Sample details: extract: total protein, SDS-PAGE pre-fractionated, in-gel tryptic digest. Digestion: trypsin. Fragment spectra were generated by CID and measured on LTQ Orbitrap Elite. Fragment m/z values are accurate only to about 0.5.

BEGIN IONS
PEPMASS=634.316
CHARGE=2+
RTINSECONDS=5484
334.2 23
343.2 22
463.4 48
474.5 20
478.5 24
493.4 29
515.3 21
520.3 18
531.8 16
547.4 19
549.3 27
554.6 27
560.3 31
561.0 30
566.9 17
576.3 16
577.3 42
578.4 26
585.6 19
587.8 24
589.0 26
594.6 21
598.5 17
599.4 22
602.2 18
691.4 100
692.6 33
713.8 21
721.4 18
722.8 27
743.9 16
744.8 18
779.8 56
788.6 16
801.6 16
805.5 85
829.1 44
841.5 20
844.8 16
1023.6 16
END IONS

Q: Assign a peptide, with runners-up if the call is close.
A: GYIENPTTM[+15.9949]LL
Assignment confidence: high

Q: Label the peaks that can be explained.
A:
mz,ion
334.2,b3+
463.4,b4+
493.4,y4+
549.3,a5+
560.3,b5-NH3+
576.3,y5-H2O+
577.3,b5+
691.4,y6+
692.6,y6+ 13C
805.5,y7+
1023.6,b9+

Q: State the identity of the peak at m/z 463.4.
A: The peak at m/z 463.4 comes from b4+, that is, the first 4 residues (GYIE), charge 1+.